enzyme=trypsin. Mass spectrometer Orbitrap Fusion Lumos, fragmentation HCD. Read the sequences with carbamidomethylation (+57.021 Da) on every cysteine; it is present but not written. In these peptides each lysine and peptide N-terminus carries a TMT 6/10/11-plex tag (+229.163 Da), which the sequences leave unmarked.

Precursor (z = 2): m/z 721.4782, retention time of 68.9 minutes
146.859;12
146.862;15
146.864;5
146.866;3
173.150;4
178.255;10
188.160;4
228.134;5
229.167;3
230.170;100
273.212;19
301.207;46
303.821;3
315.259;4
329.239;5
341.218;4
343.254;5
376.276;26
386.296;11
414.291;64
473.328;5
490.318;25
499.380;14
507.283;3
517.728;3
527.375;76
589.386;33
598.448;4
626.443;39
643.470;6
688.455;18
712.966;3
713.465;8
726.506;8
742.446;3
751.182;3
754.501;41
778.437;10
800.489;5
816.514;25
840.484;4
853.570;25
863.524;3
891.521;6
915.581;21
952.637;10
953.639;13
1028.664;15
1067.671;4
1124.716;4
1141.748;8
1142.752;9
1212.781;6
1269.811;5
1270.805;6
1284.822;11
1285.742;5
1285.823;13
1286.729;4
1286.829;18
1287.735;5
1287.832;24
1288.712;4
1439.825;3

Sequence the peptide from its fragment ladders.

The 2+ precursor at m/z 721.4782 corresponds to a neutral mass of 1440.942 Da.

Series: y; read from: C-terminus; start: water plus a proton (19.018):
y1 376.276: +357.258 = K(+229.16)
y2 490.318: +114.042 = N
y3 589.386: +99.068 = V
y4 688.455: +99.069 = V
y5 816.514: +128.059 = Q
y6 915.581: +99.067 = V
y7 1028.664: +113.083 = L/I
y8 1141.748: +113.084 = L/I
Gap between the last y ion and the whole peptide (MH+): 300.20 = A with the terminal +229.16

b-ion series, N-terminus onward, starting at 1.007 (a proton):
b1 301.207: +300.200 = A with the terminal +229.16
b2 414.291: +113.084 = L/I
b3 527.375: +113.084 = L/I
b4 626.443: +99.068 = V
b5 754.501: +128.058 = Q
b6 853.570: +99.069 = V
b7 952.637: +99.067 = V
Subtract the last b ion from the whole peptide (MH+, less water): 471.30 = perhaps K(+229.16) + N (order unknown)

Assigned peptide ALLVQVVNK, theoretical mass 1440.943 Da. The ladders do not distinguish L from I.

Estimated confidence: 0.99
Ion assignments:
| m/z | ion |
|---|---|
| 228.134 | int. VQ |
| 230.170 | intact tag |
| 273.212 | a1 |
| 301.207 | b1 |
| 341.218 | int. LVQ |
| 376.276 | y1 |
| 386.296 | a2 |
| 414.291 | b2 |
| 490.318 | y2 |
| 499.380 | a3 |
| 527.375 | b3 |
| 589.386 | y3 |
| 598.448 | a4 |
| 626.443 | b4 |
| 688.455 | y4 |
| 712.966 | parent-NH3++ |
| 726.506 | a5 |
| 754.501 | b5 |
| 816.514 | y5 |
| 853.570 | b6 |
| 915.581 | y6 |
| 952.637 | b7 |
| 1028.664 | y7 |
| 1124.716 | y8-NH3 |
| 1141.748 | y8 |
| 1142.752 | y8 iso1 |